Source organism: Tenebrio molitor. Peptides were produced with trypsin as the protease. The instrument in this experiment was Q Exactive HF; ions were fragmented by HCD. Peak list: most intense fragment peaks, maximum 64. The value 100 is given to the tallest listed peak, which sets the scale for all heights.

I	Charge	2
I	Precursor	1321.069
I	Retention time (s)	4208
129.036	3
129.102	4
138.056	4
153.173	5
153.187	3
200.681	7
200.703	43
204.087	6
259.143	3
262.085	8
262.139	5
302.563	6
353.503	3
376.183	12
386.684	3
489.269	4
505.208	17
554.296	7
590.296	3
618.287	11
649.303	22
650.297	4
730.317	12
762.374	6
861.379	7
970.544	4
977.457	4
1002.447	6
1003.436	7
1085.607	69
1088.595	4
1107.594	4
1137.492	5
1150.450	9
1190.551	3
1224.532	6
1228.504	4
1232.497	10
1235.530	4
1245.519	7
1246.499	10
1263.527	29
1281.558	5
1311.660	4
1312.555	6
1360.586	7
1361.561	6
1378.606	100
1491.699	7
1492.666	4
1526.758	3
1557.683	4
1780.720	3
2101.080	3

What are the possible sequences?
TC(+57.02)KDINEC(+57.02)EIPGSC(+57.02)SQIC(+57.02)INDK (99%)

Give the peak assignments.
y1-H2O = 129.10; b2 = 262.09; y2 = 262.14; y3 = 376.18; y4 = 489.27; b4 = 505.21; a5 = 590.30; b5 = 618.29; y5 = 649.30; y6 = 762.37; b7 = 861.38; y8 = 977.46; y17-H2O++ = 1003.44; y9 = 1137.49; b9 = 1150.45; y20++ = 1190.55; y10 = 1224.53; a10 = 1235.53; b10-H2O = 1245.52; b10-NH3 = 1246.50; b10 = 1263.53; y11 = 1281.56; p-NH3++ = 1312.56; b11 = 1360.59; y12-NH3 = 1361.56; y12 = 1378.61; y13 = 1491.70

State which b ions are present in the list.
b2, b4, b5, b7, b9, b10 and b11.